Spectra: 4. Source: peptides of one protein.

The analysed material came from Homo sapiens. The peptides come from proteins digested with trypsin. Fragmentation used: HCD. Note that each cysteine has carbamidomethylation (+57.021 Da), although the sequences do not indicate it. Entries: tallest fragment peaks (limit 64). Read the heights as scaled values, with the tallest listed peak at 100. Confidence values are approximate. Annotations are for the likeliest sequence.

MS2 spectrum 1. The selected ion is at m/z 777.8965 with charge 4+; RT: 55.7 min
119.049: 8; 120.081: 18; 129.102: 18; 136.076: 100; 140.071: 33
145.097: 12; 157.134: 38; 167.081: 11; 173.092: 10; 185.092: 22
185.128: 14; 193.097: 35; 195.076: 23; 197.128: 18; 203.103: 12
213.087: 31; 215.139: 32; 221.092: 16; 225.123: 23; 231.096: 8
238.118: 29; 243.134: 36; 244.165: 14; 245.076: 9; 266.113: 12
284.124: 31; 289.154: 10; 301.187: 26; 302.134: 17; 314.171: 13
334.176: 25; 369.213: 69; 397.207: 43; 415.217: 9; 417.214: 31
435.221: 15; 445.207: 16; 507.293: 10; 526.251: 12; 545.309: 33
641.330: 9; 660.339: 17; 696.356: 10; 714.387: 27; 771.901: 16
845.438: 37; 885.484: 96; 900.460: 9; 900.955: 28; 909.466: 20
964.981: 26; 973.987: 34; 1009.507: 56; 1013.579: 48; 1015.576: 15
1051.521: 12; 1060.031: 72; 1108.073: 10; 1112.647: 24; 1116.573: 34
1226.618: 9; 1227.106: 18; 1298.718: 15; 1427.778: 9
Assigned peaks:
immonium F	120.081
y1-H2O	129.102
immonium Y	136.076
internal-TA-CO	145.097
internal-AI-CO	157.134
internal-TA	173.092
internal-AI	185.128
internal-GY-CO	193.097
internal-LT-H2O	197.128
a2	203.103
b2-H2O	213.087
internal-LT	215.139
internal-GY	221.092
internal-IE-H2O	225.123
b2	231.096
internal-IE	243.134
y2	244.165
internal-DE	245.076
b3-H2O	284.124
y3	301.187
b3	302.134
internal-AIE	314.171
internal-LGY	334.176
b4-H2O	397.207
b4	415.217
internal-GYLT	435.221
y9^2	507.293
b5-H2O	526.251
y5	545.309
y6	660.339
b7-H2O	696.356
y12^2	714.387
y13^2	771.901
y14^2	845.438
y8	885.484
y15-H2O^2	900.460
y15-NH3^2	900.955
y15^2	909.466
y16-H2O^2	964.981
y16^2	973.987
y17^2	1009.507
y9	1013.579
y18-NH3^2	1051.521
y18^2	1060.031
y10	1112.647
y19^2	1116.573
y21^2	1226.618
y11	1298.718
y12	1427.778
Best candidate: ETAIELGYLTAEQFDEWVKPKDMLGPK (99%)

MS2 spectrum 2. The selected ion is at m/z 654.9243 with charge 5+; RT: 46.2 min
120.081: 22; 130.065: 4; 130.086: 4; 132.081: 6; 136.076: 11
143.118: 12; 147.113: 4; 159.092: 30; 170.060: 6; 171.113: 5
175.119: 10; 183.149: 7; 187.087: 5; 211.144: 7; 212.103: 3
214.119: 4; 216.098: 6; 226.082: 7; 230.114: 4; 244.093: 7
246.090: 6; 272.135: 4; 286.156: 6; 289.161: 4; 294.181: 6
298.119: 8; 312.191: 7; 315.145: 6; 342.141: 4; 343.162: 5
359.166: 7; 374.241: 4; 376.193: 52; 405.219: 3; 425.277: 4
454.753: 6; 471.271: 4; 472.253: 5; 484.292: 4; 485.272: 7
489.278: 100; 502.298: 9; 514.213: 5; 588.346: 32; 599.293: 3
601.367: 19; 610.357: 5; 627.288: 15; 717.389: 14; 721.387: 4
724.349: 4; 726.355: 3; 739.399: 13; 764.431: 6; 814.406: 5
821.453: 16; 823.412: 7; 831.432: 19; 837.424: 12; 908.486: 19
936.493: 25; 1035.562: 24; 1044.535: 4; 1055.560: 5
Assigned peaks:
immonium F	120.081
immonium W	159.092
y1	175.119
internal-PL-CO	183.149
internal-PL	211.144
internal-QT-H2O	212.103
internal-NV	214.119
internal-TN	216.098
internal-NE-H2O	226.082
internal-QT	230.114
internal-NE	244.093
internal-NM	246.090
y2-NH3	272.135
internal-VW	286.156
y2	289.161
internal-WQ	315.145
b3	343.162
y3-NH3	359.166
y3	376.193
y4-H2O	471.271
y4-NH3	472.253
y4	489.278
y5	588.346
a5	599.293
b5	627.288
y6	717.389
y7-NH3	814.406
y7	831.432
b7	837.424
b8	936.493
b9	1035.562
y9	1044.535
Best candidate: LNDHFPLVVWQTGSGTQTNMNVNEVISNR (99%)

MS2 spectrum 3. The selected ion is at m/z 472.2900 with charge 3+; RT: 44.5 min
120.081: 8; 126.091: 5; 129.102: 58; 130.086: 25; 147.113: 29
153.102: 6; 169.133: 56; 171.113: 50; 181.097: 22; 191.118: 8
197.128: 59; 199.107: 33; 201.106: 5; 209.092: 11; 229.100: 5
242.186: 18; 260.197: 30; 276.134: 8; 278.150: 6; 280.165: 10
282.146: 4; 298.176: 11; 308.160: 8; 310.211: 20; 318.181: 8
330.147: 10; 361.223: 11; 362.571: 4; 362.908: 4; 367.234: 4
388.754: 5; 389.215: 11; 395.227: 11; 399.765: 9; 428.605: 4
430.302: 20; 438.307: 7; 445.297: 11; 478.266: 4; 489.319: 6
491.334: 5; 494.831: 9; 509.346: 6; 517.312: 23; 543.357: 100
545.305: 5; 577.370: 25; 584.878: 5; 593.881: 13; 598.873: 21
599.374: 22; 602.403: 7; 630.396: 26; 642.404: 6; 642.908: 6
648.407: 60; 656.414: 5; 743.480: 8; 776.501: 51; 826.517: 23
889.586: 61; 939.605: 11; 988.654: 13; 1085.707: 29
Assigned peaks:
immonium F	120.081
y1-H2O	129.102
y1-NH3	130.086
y1	147.113
internal-PV-CO	169.133
internal-GI	171.113
internal-PT-H2O	181.097
internal-PV	197.128
internal-PT	199.107
a2	201.106
b2	229.100
y2-H2O	242.186
y2	260.197
internal-AFG	276.134
internal-TPV-H2O	280.165
internal-TPV	298.176
internal-PVI	310.211
internal-FGI	318.181
b3	330.147
y10^3	362.571
y10^3 13C	362.908
y7^2	388.754
internal-AFGI	389.215
internal-PTPV	395.227
y12^3	428.605
y4	430.302
internal-PVIK	438.307
y8^2	445.297
y9^2	494.831
internal-PVIKA	509.346
y10^2	543.357
y5	577.370
y11-H2O^2	584.878
y11^2	593.881
y12^2	642.404
y12^2 13C	642.908
y6	648.407
internal-PVIKAF	656.414
y7	776.501
y8	889.586
y9	988.654
y10	1085.707
Best candidate: MPTPVIKAFGILK (99%)

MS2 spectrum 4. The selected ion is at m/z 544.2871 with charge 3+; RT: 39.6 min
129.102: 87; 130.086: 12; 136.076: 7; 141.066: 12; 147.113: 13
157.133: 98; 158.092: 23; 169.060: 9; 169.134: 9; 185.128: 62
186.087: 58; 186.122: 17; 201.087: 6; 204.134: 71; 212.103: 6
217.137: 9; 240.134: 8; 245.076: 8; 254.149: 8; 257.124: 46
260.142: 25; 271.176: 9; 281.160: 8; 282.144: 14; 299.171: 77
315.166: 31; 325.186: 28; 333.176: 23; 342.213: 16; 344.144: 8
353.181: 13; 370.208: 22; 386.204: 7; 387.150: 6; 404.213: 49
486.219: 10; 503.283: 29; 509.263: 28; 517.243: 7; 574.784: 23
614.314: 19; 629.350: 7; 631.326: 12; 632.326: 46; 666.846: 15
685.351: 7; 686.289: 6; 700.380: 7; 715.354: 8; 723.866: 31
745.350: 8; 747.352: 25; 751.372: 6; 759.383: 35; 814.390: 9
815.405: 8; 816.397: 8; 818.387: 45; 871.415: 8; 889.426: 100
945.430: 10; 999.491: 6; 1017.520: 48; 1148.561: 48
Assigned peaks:
y1-H2O	129.102
y1-NH3	130.086
y1	147.113
a2	157.133
internal-AN-CO	158.092
b2	185.128
internal-AN	186.087
y2-H2O	186.122
internal-AE	201.087
y2	204.134
internal-DE	245.076
internal-ANA	257.124
internal-MK	260.142
a3	271.176
b3-H2O	281.160
b3-NH3	282.144
b3	299.171
y3-H2O	315.166
y3	333.176
a4	342.213
internal-DEV	344.144
b4-NH3	353.181
b4	370.208
y4-H2O	386.204
internal-AADE	387.150
y4	404.213
y5	503.283
y10^2	509.263
y11^2	574.784
y12^2	631.326
y6	632.326
y13^2	666.846
y14-NH3^2	715.354
y14^2	723.866
y7	747.352
y15^2	759.383
y8	818.387
y9-H2O	871.415
y9	889.426
y10	1017.520
y11	1148.561
Best candidate: IANAIMKAADEVAEGK (99%)

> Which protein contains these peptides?
Fumarate hydratase, mitochondrial (FH, P07954).

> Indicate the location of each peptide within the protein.
MPTPVIKAFGILK (88-100), IANAIMKAADEVAEGK (116-131), LNDHFPLVVWQTGSGTQTNMNVNEVISNR (132-160), ETAIELGYLTAEQFDEWVKPKDMLGPK (484-510).

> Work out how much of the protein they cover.
85 out of 510 residues (17%).